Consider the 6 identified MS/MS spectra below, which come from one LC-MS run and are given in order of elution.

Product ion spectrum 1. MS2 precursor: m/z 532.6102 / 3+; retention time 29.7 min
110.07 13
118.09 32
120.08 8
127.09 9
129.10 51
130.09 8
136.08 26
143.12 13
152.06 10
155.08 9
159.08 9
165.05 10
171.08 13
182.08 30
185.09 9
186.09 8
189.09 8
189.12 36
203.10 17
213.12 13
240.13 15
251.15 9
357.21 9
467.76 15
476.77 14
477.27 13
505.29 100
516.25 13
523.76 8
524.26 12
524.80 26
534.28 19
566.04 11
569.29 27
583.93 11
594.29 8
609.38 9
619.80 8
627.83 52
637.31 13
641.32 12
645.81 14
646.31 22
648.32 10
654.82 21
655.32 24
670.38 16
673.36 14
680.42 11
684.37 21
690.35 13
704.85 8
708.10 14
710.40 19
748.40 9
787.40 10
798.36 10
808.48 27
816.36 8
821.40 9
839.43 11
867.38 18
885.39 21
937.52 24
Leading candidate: TTEKTSKDTSASAVAV
Match confidence: 90%
Other contenders: none
Modified residues: none
Calculated mass: 1594.8050 Da
Mass error: +2.4 ppm
Share of listed intensity explained: 17%
Taxon: Homo sapiens
Peak annotations: 118.09 y1, 189.12 y2, 203.10 b2, 648.32 b6, 654.82 b13^2, 185.09 b2-H2O, 645.81 b13-H2O^2, 646.31 b13-H2O^2 13C, 655.32 b13^2 13C

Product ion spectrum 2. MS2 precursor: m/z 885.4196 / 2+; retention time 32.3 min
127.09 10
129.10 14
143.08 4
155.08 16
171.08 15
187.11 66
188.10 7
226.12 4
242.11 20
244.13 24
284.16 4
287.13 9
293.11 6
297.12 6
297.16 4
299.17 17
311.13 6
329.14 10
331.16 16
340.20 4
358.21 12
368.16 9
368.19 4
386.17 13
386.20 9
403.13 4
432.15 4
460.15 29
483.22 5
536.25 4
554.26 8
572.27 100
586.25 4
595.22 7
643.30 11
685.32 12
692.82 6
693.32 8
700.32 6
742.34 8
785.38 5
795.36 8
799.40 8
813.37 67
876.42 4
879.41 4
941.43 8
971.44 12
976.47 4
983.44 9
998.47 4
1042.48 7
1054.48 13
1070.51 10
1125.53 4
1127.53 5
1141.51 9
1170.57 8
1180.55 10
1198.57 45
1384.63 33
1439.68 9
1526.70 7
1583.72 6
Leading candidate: TAASASASAPAAAAASGDPGPA
Match confidence: 90%
Other contenders: none
Modified residues: none
Calculated mass: 1768.8228 Da
Mass error: +1.1 ppm
Share of listed intensity explained: 31%
Taxon: Homo sapiens
Peak annotations: 187.11 y2, 742.34 y9, 813.37 y10, 1439.68 y18, 244.13 b3, 331.16 b4, 1170.57 b15, 1526.70 b19, 1583.72 b20, 795.36 y10-H2O, 155.08 b2-H2O, 226.12 b3-H2O, 700.32 b9-H2O, 876.42 prec-H2O^2, 287.13 internal-AASG

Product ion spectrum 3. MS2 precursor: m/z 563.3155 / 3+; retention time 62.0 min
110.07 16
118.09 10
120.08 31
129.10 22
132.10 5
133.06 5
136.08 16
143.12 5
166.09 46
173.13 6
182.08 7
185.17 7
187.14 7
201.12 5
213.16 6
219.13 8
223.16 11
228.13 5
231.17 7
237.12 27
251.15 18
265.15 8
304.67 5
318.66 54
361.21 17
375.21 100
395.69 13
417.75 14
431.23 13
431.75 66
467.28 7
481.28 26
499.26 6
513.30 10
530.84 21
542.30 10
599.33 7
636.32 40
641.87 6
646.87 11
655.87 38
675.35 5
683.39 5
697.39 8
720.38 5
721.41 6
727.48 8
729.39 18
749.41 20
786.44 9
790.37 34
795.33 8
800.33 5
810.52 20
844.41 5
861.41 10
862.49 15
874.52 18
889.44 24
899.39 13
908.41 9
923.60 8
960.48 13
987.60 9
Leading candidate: KLEAKTDPSILGGM(+15.99)IV
Match confidence: 90%
Other contenders: none
Modified residues: oxidation on M14
Calculated mass: 1686.9226 Da
Mass error: +1.2 ppm
Share of listed intensity explained: 11%
Taxon: Homo sapiens
Peak annotations: 118.09 y1, 231.17 y2, 786.44 b7, 542.30 b10^2, 655.87 b13^2, 729.39 b14^2, 213.16 y2-H2O, 646.87 b13-H2O^2, 720.38 b14-H2O^2

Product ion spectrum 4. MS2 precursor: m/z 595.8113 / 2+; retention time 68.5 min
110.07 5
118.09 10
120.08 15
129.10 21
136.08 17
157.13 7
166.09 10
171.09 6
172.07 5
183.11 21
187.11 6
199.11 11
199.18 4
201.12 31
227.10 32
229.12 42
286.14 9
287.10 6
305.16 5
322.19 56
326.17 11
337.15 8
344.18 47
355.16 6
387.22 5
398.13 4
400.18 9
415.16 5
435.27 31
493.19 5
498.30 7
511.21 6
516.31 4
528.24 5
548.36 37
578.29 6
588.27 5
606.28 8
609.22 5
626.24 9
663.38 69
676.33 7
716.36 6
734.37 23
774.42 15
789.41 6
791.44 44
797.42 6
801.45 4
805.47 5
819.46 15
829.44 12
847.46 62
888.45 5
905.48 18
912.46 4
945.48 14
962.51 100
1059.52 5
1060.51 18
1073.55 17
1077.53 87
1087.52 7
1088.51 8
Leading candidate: LDGNQDLIRF
Match confidence: 99%
Other contenders: none
Modified residues: none
Calculated mass: 1189.6091 Da
Mass error: -0.9 ppm
Share of listed intensity explained: 61%
Taxon: Homo sapiens
Peak annotations: 166.09 y1, 322.19 y2, 435.27 y3, 548.36 y4, 663.38 y5, 791.44 y6, 905.48 y7, 962.51 y8, 1077.53 y9, 229.12 b2, 286.14 b3, 400.18 b4, 528.24 b5, 305.16 y2-NH3, 774.42 y6-NH3, 387.22 y6-H2O^2, 888.45 y7-NH3, 945.48 y8-NH3, 1059.52 y9-H2O, 1060.51 y9-NH3, 511.21 b5-NH3, 626.24 b6-NH3, 201.12 a2, 172.07 internal-GN, 287.10 internal-DGN, 415.16 internal-DGNQ, 498.30 internal-DLIR, 120.08 immonium F

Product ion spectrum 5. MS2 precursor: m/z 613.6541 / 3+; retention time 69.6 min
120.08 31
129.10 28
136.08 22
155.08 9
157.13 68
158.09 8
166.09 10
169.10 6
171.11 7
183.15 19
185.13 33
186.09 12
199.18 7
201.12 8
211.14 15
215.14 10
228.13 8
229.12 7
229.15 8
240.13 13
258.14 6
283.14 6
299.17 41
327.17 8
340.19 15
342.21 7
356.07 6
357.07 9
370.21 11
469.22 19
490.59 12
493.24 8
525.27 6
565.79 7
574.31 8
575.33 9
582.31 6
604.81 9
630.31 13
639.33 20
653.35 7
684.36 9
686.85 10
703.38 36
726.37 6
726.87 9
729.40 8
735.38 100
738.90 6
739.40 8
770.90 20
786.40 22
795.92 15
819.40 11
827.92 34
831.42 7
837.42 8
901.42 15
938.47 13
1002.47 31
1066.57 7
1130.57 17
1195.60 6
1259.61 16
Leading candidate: ALNAPIEKTDFGIFRM(+15.99)
Match confidence: 99%
Other contenders: none
Modified residues: oxidation on M16
Calculated mass: 1837.9397 Da
Mass error: +0.4 ppm
Share of listed intensity explained: 79%
Taxon: Homo sapiens
Peak annotations: 469.22 y3, 582.31 y4, 639.33 y5, 786.40 y6, 901.42 y7, 1002.47 y8, 1130.57 y9, 565.79 y9^2, 1259.61 y10, 630.31 y10^2, 686.85 y11^2, 735.38 y12^2, 770.90 y13^2, 827.92 y14^2, 185.13 b2, 299.17 b3, 370.21 b4, 283.14 y4-NH3^2, 575.33 y5-CH4SO, 837.42 y7-CH4SO, 938.47 y8-CH4SO, 1066.57 y9-CH4SO, 703.38 y12-CH4SO^2, 726.37 y12-H2O^2, 738.90 y13-CH4SO^2, 795.92 y14-CH4SO^2, 819.40 y14-NH3^2, 157.13 a2, 342.21 a4, 158.09 internal-NA-CO, 169.10 internal-AP, 171.11 internal-GI, 183.15 internal-PI-CO, 186.09 internal-NA, 211.14 internal-PI, 228.13 internal-LN, 240.13 internal-EK-H2O, 258.14 internal-EK, 340.19 internal-PIE, 684.36 internal-PIEKTD, 120.08 immonium F, 726.87 y12-H2O^2 13C, 739.40 y13-CH4SO^2 13C

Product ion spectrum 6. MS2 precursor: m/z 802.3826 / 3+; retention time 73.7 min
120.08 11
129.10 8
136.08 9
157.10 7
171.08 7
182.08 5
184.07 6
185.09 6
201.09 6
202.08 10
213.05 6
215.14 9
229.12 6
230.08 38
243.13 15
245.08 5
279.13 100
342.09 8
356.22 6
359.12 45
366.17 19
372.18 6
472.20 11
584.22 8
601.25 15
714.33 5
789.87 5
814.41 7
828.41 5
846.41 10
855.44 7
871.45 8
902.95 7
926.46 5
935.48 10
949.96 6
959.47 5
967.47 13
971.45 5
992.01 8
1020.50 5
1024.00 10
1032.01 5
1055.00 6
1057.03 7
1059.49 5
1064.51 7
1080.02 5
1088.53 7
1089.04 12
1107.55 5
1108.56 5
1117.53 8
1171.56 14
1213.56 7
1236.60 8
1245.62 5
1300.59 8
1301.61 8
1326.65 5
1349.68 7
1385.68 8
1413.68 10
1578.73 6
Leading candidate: NDELEIIEGM(+15.99)KFDRGYISPY
Match confidence: 99%
Other contenders: none
Modified residues: oxidation on M10
Calculated mass: 2404.1257 Da
Mass error: +0.1 ppm
Share of listed intensity explained: 70%
Taxon: Homo sapiens
Peak annotations: 182.08 y1, 279.13 y2, 366.17 y3, 855.44 y7, 1117.53 y9, 1245.62 y10, 1578.73 y13, 789.87 y13^2, 846.41 y14^2, 902.95 y15^2, 967.47 y16^2, 1088.53 y18^2, 230.08 b2, 359.12 b3, 472.20 b4, 601.25 b5, 714.33 b6, 1385.68 y12-CH4SO, 814.41 y14-CH4SO^2, 935.48 y16-CH4SO^2, 1080.02 y18-NH3^2, 213.05 b2-NH3, 342.09 b3-NH3, 584.22 b5-NH3, 1055.00 b18-H2O^2, 202.08 a2, 157.10 internal-SP-CO, 185.09 internal-SP, 215.14 internal-EL-CO, 243.13 internal-EL, 245.08 internal-DE, 356.22 internal-LEI, 372.18 internal-ELE, 120.08 immonium F, 136.08 immonium Y, 1089.04 y18^2 13C

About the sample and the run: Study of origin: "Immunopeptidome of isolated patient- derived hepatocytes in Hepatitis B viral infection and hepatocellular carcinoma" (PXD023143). Sample from Homo sapiens. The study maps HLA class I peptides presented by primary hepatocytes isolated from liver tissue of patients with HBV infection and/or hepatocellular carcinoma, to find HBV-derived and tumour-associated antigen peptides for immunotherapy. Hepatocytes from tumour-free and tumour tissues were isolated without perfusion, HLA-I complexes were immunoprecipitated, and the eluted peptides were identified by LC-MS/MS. Sample conditions: extract: HLA-I bound peptides (immunoprecipitation). Enzyme: none (no digestion step). For these measurements the instrument was Orbitrap Fusion Lumos and fragmentation was done by HCD.